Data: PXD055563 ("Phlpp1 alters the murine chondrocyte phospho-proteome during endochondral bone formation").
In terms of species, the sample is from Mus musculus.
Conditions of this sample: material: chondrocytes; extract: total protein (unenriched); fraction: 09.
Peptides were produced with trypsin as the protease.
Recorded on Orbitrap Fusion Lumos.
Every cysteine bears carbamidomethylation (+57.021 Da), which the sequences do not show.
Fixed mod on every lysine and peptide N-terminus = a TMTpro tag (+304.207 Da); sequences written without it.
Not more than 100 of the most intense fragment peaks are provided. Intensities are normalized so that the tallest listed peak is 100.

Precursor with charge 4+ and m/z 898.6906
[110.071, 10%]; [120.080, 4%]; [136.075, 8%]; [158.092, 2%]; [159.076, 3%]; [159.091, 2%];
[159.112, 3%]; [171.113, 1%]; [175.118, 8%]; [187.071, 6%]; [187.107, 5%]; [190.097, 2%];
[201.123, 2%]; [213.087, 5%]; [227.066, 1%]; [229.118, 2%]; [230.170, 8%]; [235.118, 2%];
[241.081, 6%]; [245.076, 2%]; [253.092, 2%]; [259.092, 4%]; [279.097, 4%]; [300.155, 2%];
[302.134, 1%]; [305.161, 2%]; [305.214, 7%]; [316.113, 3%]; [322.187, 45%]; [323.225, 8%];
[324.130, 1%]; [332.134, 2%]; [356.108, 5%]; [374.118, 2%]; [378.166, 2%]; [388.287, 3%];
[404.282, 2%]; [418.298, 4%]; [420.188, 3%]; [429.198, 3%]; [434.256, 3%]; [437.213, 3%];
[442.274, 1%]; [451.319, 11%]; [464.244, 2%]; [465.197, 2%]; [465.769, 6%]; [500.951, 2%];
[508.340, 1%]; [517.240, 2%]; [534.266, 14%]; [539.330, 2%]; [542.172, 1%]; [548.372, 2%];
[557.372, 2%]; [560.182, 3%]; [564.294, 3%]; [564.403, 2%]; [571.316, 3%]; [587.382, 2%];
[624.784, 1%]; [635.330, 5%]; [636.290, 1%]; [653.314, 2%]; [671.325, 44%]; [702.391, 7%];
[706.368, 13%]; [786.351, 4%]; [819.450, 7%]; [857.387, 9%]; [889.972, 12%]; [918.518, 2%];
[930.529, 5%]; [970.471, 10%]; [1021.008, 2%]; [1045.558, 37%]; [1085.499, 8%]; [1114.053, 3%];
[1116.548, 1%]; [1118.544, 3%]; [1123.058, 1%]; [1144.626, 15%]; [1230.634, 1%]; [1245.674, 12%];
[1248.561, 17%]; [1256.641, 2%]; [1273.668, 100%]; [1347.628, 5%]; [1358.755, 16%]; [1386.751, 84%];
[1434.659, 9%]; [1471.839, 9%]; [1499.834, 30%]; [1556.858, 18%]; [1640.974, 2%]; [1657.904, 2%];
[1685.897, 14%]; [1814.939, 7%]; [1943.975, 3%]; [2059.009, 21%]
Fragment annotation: imm H = 110.071, imm F = 120.080, imm Y = 136.075, y1-NH3 = 158.092, GE-CO internal = 159.076, VS-CO internal = 159.112, IG internal = 171.113, y1 = 175.118, GE internal = 187.071, VS internal = 187.107, VE-CO internal = 201.123, PD internal = 213.087, ED-H2O internal = 227.066, VE internal = 229.118, HP internal = 235.118, EE-H2O internal = 241.081, ED internal = 245.076, DH internal = 253.092, EE internal = 259.092, YD internal = 279.097, IGE internal = 300.155, DVS internal = 302.134, y2-NH3 = 305.161, tag ion = 305.214, GEE internal = 316.113, y2 = 322.187, ADH internal = 324.130, EED-H2O internal = 356.108, EED internal = 374.118, VYD internal = 378.166, b1 = 418.298, y3-NH3 = 420.188, y7^2+ = 429.198, y3 = 437.213, SVYD internal = 465.197, b6^2+ = 465.769, y4-NH3 = 517.240, y4 = 534.266, b2-NH3 = 557.372, y10^2+ = 624.784, y16^3+ = 636.290, y5-H2O = 653.314, y5 = 671.325, y6 = 786.351, y7 = 857.387, b6 = 930.529, y8 = 970.471, b16-H2O^2+ = 1021.008, b7 = 1045.558, y9 = 1085.499, b18-H2O^2+ = 1114.053, b18^2+ = 1123.058, b8 = 1144.626, a9 = 1245.674, y10 = 1248.561, b9-NH3 = 1256.641, b9 = 1273.668, y11 = 1347.628, a10 = 1358.755, b10 = 1386.751, y12 = 1434.659, a11 = 1471.839, b11 = 1499.834, b12 = 1556.858, a13 = 1657.904, b13 = 1685.897, b14 = 1814.939, b15 = 1943.975, b16 = 2059.009
Candidates:
- LRPSGDDVELIGEEEDVSVYDIADHPDFR, probability 0.99
PTMs: only the fixed ones; Calculated monoisotopic mass: 3590.7337 Da; Mass error: -0.1 ppm; Backbone bonds with an ion: 24 of 28; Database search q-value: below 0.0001; From protein: (E3-independent) E2 ubiquitin-conjugating enzyme UBE2O (Ube2o, Q6ZPJ3); Location: 619-647; Taxon: Mus musculus; Residues whose order the peaks leave open: R2-D6